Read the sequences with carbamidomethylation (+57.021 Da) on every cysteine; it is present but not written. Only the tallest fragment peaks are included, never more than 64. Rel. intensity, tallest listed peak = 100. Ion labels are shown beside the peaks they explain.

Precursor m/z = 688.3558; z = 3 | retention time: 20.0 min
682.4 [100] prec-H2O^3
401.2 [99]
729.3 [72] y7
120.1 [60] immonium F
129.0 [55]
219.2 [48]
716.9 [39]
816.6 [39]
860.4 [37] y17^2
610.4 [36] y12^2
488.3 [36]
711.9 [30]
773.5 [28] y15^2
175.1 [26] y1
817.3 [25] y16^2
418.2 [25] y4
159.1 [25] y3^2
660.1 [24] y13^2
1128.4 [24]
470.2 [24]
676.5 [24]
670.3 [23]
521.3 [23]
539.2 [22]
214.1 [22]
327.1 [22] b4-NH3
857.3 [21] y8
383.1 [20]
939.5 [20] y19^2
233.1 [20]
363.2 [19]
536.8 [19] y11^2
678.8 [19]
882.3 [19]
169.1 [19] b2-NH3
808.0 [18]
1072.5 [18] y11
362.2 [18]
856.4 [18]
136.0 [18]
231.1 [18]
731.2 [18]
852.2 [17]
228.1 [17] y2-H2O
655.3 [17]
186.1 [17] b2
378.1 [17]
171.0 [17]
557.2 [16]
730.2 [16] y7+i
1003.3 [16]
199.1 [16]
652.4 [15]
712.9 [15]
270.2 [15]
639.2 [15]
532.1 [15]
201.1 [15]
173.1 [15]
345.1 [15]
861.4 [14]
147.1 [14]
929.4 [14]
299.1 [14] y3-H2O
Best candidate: QGGTSSLNVFGSAKPVDTAAR
Reliability: 99%
Molecular formula: C87H143N27O31; Precursor mass error: +0.6 ppm; Backbone bonds with an ion: 12 of 20; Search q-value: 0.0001; Protein: Eukaryotic initiation factor 4B (eIF4B, Q7PLL3); Species: Drosophila melanogaster; Precursor neutral mass: 2062.046 Da; Order not fixed by the main ion series: Q1-G2, G3-T4, L7-N8, G11-A13, P15-D17

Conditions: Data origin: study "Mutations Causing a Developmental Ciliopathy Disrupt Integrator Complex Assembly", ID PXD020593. Species listed for the study: Drosophila melanogaster and Homo sapiens. Sample details: strain: S2. The enzyme used for digestion was trypsin. MS instrument: Orbitrap Fusion. Expect fragment mass errors of up to 0.5 m/z.